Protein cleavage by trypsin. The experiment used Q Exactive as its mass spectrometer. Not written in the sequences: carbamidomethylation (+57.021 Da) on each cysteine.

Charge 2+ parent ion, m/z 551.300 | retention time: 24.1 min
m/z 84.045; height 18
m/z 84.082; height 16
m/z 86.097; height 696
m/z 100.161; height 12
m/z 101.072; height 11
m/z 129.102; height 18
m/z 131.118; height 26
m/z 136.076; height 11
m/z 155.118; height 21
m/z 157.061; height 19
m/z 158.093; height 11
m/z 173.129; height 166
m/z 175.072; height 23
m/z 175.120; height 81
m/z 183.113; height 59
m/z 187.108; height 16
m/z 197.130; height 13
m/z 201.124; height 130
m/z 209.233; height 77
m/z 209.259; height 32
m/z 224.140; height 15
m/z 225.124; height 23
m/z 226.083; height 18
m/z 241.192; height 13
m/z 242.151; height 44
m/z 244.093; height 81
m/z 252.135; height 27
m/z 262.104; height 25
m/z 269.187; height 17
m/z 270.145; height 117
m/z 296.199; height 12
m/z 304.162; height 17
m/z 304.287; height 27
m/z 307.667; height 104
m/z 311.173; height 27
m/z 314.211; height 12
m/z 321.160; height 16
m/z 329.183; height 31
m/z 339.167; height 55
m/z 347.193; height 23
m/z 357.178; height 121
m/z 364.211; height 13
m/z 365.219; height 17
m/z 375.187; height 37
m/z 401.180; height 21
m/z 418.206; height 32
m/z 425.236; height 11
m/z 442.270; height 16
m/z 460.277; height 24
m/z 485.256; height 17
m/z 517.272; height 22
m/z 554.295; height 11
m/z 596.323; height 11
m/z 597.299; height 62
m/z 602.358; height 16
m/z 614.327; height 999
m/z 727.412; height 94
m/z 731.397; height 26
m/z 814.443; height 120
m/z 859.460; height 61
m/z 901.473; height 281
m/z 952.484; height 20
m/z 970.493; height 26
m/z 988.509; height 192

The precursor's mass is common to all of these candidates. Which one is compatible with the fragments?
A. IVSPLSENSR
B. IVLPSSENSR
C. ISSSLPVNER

ISSSLPVNER, choice C. A count of matched b and y ions gives 2 for A, 2 for B and 13 for C.

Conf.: 99%
Matched peaks: 84.05 -> imm E-H2O, 86.10 -> imm L/I, 157.06 -> internal SS-H2O, 158.09 -> y1-NH3+, 173.13 -> a2+, 175.07 -> internal SS, 175.12 -> y1+, 183.11 -> b2-H2O+, 197.13 -> internal PV, 201.12 -> b2+, 226.08 -> internal NE-H2O, 244.09 -> internal NE, 262.10 -> internal SSS, 270.15 -> b3-H2O+, 304.16 -> y2+, 307.67 -> y5++, 311.17 -> internal PVN, 347.19 -> a4+, 357.18 -> b4-H2O+, 364.21 -> y6++, 375.19 -> b4+, 401.18 -> y3-NH3+, 418.21 -> y3+, 517.27 -> y4+, 597.30 -> y5-NH3+, 614.33 -> y5+, 727.41 -> y6+, 814.44 -> y7+, 901.47 -> y8+, 970.49 -> y9-H2O+, 988.51 -> y9+